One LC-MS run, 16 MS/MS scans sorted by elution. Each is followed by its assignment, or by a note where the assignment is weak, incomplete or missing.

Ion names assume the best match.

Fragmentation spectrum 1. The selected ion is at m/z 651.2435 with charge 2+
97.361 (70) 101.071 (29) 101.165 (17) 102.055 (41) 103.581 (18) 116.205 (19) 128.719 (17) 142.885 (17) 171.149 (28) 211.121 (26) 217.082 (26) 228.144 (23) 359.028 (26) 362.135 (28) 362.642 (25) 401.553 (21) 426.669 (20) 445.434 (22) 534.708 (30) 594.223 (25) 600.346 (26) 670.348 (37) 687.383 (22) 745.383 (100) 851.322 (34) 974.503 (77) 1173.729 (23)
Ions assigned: no assignments
Shortlist: unknown

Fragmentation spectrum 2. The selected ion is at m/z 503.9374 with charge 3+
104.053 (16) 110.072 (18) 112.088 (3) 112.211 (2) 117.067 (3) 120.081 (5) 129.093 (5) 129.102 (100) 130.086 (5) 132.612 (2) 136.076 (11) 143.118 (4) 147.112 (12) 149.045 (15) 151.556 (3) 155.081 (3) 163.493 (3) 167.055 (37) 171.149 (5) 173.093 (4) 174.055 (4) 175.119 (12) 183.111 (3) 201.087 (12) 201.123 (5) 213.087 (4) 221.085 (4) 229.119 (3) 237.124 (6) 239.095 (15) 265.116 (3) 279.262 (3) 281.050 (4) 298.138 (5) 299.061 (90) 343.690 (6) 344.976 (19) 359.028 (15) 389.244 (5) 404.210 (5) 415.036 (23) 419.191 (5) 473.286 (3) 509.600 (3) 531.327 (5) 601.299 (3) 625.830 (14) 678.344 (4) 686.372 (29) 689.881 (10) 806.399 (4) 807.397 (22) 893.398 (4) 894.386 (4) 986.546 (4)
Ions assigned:
M immonium 104.053
y1-H2O 129.102
y1-NH3 130.086
Y immonium 136.076
y1 147.112
int(PAE) 298.138
y6++ 343.690
y3 389.244
b7-NH3++ 404.210
y11++ 625.830
y6 686.372
y12++ 689.881
b7-NH3 807.397
y9 986.546
Shortlist:
* MKTYTAKPAEIEK, fairly high

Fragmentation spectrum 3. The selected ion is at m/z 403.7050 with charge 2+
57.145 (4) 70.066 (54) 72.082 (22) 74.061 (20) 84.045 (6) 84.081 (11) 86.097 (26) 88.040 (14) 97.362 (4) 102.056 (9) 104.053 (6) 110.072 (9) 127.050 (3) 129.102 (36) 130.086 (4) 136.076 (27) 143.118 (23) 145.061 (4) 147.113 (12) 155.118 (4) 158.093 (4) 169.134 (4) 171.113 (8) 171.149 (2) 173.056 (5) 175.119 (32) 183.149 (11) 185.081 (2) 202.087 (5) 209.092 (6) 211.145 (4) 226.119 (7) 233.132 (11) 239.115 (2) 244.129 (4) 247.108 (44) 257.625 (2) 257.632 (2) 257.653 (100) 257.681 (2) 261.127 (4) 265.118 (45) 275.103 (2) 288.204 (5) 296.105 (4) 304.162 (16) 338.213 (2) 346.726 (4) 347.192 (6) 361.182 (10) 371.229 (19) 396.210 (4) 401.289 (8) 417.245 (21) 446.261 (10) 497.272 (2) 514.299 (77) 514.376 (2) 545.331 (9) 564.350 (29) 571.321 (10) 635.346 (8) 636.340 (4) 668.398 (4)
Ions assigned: no assignments
Shortlist: unidentified

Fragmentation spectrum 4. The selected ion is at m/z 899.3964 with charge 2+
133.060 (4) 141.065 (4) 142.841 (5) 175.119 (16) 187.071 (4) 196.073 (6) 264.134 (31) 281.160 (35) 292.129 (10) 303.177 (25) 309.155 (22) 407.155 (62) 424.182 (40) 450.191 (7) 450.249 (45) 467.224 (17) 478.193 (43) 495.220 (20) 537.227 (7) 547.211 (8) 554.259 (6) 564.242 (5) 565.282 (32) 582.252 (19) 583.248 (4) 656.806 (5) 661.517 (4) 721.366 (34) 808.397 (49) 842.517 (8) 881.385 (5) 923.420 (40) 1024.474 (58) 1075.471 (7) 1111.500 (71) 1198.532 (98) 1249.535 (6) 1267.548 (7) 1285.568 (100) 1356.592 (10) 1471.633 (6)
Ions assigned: no assignments
Shortlist: unassigned

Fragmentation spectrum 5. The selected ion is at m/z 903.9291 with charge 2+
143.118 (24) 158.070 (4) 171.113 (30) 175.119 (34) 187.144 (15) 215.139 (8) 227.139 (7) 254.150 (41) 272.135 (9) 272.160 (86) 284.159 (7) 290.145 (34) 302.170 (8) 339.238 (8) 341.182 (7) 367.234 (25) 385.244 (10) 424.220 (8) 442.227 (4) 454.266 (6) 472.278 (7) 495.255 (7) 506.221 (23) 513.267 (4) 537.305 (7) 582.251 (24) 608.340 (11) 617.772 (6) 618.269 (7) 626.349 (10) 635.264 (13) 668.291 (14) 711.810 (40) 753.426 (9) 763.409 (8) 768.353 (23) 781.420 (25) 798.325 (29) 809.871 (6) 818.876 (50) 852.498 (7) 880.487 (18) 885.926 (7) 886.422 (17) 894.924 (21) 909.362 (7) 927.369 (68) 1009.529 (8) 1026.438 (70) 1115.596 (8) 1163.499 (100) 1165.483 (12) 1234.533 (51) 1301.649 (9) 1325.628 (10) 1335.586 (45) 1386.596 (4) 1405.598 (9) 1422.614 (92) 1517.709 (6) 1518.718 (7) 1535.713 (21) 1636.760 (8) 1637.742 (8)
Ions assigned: no assignments
Shortlist: not identified

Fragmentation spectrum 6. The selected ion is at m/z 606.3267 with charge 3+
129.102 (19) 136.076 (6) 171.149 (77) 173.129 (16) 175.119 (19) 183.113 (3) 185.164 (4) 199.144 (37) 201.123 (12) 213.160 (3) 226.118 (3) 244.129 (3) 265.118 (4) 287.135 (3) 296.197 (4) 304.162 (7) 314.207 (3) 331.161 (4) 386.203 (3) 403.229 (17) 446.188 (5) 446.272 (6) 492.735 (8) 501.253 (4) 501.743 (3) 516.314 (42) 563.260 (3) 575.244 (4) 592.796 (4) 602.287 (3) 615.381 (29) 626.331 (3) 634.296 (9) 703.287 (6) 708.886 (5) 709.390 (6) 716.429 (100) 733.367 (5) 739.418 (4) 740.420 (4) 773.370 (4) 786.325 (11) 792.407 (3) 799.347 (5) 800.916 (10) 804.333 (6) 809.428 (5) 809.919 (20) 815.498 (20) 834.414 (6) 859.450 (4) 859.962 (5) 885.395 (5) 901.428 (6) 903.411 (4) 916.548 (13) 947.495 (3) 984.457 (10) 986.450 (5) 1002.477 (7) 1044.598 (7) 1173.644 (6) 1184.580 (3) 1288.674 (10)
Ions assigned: no assignments
Shortlist: unknown
Several fragments fit a peptide of similar m/z: VVSDKNEQTVTVLVER, charge 3, m/z 606.00; its peaks: y1 175.119, b2 199.144, y2 304.162, y3 403.229, y4 516.314, y5 615.381, y6 716.429, y7 815.498, y8 916.548, y9 1044.598, y10 1173.644

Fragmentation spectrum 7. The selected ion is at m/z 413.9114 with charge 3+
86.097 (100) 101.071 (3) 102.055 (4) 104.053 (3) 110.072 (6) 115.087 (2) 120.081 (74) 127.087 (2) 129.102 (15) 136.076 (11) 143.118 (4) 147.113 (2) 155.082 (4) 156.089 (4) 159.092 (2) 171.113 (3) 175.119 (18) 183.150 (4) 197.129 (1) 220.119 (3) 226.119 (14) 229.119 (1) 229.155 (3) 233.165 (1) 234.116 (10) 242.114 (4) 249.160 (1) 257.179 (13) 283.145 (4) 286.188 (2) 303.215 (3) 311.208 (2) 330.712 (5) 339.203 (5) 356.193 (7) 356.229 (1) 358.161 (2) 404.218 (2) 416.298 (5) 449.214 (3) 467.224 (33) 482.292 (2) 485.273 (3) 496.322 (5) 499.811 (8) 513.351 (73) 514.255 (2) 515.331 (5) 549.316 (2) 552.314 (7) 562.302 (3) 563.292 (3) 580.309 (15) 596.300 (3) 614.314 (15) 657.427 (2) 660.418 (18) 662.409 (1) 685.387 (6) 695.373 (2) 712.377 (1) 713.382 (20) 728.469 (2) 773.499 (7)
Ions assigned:
L/I immonium 86.097
Q immonium 101.071
F immonium 120.081
a2 127.087
b2 155.082
y1 175.119
int(PQ) 226.119
b3 242.114
y4++ 257.179
y2-NH3 286.188
y2 303.215
y5++ 330.712
int(PQI) 339.203
y3 416.298
b5-H2O 449.214
b5 467.224
y4-NH3 496.322
y8++ 499.811
y4 513.351
a6 552.314
b6-H2O 562.302
b6 580.309
y5 660.418
y6 773.499
Shortlist:
* PGSPQIFPLKR, fairly high

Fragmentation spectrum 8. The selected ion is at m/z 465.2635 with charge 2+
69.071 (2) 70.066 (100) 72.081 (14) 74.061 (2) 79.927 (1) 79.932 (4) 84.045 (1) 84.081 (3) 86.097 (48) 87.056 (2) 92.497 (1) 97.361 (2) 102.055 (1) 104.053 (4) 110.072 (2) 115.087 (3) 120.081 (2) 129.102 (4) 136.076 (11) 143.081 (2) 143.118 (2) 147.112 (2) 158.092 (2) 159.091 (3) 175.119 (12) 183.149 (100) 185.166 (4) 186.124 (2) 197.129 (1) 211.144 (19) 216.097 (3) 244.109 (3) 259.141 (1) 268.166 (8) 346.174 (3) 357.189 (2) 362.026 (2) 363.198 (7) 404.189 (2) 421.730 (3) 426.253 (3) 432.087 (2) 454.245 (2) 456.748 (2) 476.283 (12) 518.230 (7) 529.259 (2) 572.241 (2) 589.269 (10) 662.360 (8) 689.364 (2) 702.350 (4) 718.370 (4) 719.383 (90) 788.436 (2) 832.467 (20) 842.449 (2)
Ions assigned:
P immonium 70.066
T immonium 74.061
L/I immonium 86.097
y1-NH3 158.092
W immonium 159.091
y1 175.119
a2 183.149
b2 211.144
int(GW) 244.109
y2-NH3 259.141
b3 268.166
y3-NH3 346.174
int(IGW) 357.189
y3 363.198
a4 426.253
b4 454.245
p-NH3++ 456.748
y4 476.283
y5 662.360
y6-NH3 702.350
y6 719.383
y7 832.467
Shortlist:
* PIGWISTR, fairly high
Likely co-fragmented peptide: TNLEAYIANNDR, charge 3, m/z 465.23; its peaks: b2 216.097, y3 404.189, y4 518.230, b5 529.259, y5 589.269

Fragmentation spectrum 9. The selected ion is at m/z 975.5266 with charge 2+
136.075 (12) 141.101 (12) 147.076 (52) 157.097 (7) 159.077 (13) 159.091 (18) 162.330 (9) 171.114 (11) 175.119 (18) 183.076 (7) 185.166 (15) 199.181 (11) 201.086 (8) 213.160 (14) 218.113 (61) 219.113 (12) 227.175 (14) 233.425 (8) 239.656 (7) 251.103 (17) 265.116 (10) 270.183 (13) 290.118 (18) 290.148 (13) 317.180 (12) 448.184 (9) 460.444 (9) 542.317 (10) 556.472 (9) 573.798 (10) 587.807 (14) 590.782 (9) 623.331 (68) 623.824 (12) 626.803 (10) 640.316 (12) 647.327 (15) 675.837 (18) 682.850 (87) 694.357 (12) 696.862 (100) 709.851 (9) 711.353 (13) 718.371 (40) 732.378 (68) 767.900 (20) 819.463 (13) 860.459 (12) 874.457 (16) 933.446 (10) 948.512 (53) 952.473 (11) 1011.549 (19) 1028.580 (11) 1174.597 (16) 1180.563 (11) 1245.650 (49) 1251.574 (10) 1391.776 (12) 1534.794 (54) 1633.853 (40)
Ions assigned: no assignments
Shortlist: unassigned

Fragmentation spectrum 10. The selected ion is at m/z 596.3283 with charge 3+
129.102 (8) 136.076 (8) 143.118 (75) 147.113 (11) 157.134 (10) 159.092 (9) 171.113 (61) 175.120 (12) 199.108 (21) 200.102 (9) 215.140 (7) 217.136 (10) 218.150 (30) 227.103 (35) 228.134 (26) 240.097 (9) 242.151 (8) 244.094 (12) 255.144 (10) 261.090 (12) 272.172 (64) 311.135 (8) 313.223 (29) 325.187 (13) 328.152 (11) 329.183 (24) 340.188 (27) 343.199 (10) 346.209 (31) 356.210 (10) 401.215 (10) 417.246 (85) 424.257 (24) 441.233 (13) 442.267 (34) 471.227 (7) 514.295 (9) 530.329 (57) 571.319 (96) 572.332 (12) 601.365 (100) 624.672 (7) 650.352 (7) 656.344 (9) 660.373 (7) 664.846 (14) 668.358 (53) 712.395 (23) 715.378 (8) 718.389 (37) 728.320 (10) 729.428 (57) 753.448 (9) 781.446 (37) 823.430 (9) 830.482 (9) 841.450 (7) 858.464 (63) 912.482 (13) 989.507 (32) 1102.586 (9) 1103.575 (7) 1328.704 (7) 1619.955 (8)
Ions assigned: no assignments
Shortlist: unidentified

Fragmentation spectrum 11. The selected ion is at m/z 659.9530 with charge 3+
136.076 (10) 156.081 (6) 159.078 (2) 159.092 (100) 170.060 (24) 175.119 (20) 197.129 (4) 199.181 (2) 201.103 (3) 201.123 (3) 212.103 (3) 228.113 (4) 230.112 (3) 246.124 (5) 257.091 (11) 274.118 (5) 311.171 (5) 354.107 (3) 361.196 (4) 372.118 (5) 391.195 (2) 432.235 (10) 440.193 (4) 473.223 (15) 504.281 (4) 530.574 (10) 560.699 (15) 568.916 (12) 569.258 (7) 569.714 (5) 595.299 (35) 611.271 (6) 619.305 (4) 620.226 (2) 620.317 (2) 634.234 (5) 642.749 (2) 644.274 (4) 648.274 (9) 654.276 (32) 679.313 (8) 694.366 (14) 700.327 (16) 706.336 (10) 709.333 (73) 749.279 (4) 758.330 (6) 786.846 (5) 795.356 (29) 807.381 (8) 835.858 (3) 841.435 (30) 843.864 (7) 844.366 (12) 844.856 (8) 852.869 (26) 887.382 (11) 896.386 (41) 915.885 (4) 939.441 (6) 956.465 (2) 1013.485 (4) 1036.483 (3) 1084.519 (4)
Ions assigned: no assignments
Shortlist: unidentified

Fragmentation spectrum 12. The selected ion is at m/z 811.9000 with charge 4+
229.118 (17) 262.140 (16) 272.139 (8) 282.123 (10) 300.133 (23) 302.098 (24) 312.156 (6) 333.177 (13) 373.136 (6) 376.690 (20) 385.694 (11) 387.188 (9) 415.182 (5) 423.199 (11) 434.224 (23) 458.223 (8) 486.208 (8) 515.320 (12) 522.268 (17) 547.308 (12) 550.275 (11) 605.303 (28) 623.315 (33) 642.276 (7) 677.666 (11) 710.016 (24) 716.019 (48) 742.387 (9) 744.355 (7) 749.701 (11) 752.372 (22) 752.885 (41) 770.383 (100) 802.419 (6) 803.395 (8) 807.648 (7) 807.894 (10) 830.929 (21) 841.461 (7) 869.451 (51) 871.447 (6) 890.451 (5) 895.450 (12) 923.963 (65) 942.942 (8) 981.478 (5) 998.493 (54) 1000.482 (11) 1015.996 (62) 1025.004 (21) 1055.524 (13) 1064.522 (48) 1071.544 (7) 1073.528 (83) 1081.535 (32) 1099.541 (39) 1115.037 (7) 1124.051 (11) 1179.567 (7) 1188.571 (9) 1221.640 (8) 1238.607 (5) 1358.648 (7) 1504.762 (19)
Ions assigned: no assignments
Shortlist: unassigned

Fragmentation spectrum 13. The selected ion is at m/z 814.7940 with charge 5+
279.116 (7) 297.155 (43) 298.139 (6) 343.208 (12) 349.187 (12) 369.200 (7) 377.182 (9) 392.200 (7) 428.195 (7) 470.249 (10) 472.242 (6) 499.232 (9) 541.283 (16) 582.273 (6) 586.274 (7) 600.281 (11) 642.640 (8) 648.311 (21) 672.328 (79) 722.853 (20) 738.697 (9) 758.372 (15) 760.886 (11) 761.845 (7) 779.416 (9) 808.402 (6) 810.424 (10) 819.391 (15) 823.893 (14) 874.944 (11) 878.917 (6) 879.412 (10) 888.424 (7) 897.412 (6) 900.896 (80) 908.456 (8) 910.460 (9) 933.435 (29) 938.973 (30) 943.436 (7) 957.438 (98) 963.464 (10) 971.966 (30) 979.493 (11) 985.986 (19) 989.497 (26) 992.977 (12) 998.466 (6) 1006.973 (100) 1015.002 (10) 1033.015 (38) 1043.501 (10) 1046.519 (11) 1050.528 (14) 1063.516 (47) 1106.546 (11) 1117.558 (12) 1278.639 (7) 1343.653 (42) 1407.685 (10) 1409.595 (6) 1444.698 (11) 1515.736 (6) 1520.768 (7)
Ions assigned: no assignments
Shortlist: unidentified
Several fragments fit a peptide of similar m/z: TGAFSTGAEVLEDLAAEGHELPAR, charge 3, m/z 814.40; its peaks: y3 343.208, b4 377.182, y7 779.416, y8 908.456, y9 979.493, y10 1050.528, y12 1278.639, y13 1407.685, y14 1520.768

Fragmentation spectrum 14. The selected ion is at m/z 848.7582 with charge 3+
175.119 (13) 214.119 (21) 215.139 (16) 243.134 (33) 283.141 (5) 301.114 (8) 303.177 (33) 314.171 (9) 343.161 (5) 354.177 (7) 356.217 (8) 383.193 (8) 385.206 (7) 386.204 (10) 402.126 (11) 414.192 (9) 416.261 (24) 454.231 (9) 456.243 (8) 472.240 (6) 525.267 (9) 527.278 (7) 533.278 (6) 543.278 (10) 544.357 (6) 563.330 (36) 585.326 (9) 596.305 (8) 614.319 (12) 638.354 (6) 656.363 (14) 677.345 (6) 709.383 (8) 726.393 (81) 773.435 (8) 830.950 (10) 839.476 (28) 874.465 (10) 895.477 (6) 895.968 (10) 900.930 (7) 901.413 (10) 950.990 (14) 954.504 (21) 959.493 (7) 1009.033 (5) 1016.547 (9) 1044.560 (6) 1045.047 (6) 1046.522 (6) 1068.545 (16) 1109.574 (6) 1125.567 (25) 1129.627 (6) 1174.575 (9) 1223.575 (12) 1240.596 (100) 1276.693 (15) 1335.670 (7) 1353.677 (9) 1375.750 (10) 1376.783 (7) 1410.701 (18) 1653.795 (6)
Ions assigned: no assignments
Shortlist: no reliable match

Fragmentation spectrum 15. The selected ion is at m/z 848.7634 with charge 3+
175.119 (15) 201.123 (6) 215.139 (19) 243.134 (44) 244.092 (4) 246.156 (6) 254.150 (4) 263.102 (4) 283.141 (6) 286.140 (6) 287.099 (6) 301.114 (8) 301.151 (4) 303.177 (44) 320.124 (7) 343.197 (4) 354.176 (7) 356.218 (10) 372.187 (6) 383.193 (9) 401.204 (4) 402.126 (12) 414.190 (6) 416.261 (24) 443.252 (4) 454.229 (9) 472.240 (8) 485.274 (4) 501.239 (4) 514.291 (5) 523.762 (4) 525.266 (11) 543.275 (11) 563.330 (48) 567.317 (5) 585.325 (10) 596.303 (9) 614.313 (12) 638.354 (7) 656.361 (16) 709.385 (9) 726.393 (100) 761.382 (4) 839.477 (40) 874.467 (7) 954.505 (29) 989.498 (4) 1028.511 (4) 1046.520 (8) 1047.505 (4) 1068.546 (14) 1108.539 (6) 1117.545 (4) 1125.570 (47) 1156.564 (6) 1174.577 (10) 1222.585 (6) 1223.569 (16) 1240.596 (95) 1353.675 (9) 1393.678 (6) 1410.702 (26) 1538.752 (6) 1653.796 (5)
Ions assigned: no assignments
Shortlist: not identified

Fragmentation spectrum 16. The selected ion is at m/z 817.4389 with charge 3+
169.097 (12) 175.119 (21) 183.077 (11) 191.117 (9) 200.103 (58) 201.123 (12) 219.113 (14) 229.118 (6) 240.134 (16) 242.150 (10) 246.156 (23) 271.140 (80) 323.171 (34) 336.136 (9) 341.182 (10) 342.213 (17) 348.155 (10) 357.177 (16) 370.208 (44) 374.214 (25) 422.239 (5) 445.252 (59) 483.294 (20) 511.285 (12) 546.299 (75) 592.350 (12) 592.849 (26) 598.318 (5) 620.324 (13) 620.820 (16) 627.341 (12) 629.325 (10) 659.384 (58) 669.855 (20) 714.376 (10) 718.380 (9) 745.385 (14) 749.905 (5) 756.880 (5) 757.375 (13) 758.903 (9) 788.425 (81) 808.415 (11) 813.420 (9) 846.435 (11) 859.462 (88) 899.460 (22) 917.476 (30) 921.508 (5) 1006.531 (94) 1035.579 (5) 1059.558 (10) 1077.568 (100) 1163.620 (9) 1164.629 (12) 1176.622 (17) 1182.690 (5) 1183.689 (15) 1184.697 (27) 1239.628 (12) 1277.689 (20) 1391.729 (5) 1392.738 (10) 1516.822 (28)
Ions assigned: no assignments
Shortlist: unknown

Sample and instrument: The sample material stems from Paracoccus denitrificans SD1. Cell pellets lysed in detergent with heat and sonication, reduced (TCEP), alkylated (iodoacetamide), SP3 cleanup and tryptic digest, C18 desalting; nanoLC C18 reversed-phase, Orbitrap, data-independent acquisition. Sample conditions: material: cells. Protease used: trypsin. Run on Orbitrap Exploris 480, fragmented with HCD.